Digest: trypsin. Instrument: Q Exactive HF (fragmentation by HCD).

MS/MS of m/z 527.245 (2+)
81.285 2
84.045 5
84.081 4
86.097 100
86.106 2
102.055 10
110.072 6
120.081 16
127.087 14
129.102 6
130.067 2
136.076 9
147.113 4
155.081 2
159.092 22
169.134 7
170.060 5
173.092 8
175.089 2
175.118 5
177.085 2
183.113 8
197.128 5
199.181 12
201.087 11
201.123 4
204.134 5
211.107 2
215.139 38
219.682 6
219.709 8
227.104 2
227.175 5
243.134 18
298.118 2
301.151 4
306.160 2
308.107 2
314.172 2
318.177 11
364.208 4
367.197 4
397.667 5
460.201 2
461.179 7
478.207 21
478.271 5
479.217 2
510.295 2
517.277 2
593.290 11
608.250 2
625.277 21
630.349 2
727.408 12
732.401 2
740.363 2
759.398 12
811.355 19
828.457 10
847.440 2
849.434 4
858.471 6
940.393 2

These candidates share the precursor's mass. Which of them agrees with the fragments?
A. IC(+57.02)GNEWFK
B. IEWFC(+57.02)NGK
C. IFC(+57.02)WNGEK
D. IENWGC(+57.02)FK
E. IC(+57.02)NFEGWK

Option B, IEWFC(+57.02)NGK. Per candidate, the matched b and y ions number 2 for A, 8 for B, 2 for C, 4 for D and 2 for E.

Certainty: near certain, 99%
Assigned peaks: E-H2O immonium at 84.045, K-NH3 immonium at 84.081, L/I immonium at 86.097, E immonium at 102.055, F immonium at 120.081, y1-H2O+ at 129.102, y1+ at 147.113, W immonium at 159.092, y2+ at 204.134, a2+ at 215.139, b2+ at 243.134, y3-NH3+ at 301.151, internal FC(+57.02) at 308.107, y3+ at 318.177, y6-NH3++ at 397.667, y4-H2O+ at 460.201, y4-NH3+ at 461.179, y4+ at 478.207, y5-NH3+ at 608.250, y5+ at 625.277, y6+ at 811.355, y7+ at 940.393